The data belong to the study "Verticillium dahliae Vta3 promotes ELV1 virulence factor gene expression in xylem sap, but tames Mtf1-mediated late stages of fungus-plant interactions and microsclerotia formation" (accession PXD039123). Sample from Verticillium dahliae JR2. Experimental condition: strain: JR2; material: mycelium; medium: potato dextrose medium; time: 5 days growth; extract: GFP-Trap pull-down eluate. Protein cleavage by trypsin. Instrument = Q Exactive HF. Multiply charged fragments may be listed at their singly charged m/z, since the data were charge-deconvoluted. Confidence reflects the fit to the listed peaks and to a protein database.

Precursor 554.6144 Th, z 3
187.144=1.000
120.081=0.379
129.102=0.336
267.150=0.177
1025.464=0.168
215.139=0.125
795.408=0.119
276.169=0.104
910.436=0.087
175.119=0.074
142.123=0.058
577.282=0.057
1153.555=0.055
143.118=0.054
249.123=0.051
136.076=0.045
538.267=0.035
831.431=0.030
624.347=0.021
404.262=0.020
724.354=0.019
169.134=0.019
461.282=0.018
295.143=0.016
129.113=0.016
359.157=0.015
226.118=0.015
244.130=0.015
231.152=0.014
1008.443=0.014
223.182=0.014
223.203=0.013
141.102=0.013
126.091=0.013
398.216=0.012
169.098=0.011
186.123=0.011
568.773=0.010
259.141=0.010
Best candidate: TIFFKDDGNYK[Carbamidomethyl]TR
Reliability: moderate
Interpreted peaks: [(175.119, "y1"), (276.169, "y2"), (461.282, "y3"), (624.347, "y4"), (795.408, "y6"), (398.216, "y6^2"), (910.436, "y7"), (1025.464, "y8"), (1153.555, "y9"), (577.282, "y9^2"), (724.354, "y11^2"), (215.139, "b2"), (259.141, "y2-NH3"), (1008.443, "y8-NH3"), (568.773, "y9-NH3^2"), (187.144, "a2"), (244.130, "internal KD"), (267.150, "internal FF-CO"), (295.143, "internal FF"), (359.157, "internal KDD"), (538.267, "internal FFKD"), (120.081, "immonium F"), (129.113, "immonium R"), (136.076, "immonium Y")]